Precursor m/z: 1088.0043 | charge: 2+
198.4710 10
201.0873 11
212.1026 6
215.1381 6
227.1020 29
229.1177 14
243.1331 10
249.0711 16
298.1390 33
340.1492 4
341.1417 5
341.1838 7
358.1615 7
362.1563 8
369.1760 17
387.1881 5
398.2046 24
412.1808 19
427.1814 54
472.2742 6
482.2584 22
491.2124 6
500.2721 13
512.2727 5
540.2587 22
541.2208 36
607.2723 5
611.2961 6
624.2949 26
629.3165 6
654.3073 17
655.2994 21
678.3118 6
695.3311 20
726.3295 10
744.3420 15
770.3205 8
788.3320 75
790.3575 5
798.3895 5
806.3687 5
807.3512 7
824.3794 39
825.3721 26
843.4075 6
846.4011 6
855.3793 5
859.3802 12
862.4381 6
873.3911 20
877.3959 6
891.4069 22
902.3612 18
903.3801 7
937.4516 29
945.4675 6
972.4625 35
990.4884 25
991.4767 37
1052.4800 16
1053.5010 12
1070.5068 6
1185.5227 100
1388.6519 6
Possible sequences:
* EGSLLEDFVPSVNPEAEIDD | 0.99
Chemical formula: C94H143N21O38 | Precursor error: +1.7 ppm | Organism: Sordaria macrospora | Precursor neutral mass: 2173.994 Da
Fragment annotation:
ion	m/z
y2+	249.0711
int PEA	298.1390
int LED-H2O	340.1492
int LED	358.1615
y3+	362.1563
b4-H2O+	369.1760
b4+	387.1881
int PSVN	398.2046
int NPEA	412.1808
int PEAE	427.1814
a5+	472.2742
b5-H2O+	482.2584
int EDFV	491.2124
b5+	500.2721
b6-H2O+	611.2961
int PSVNPE	624.2949
b6+	629.3165
b7-H2O+	726.3295
b7+	744.3420
y7-H2O+	770.3205
y7+	788.3320
b8-H2O+	873.3911
b8+	891.4069
y8+	902.3612
b9-H2O+	972.4625
b9+	990.4884
y11+	1185.5227

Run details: The sample derives from Sordaria macrospora. Recorded for this sample: strain: R19027 (wild type); genotype: wild type; genome: PRJNA391581; material: mycelium; time: 7 days; medium: BMM liquid medium; method: trypsin digestion, pH 8. Proteins were cut into peptides with trypsin.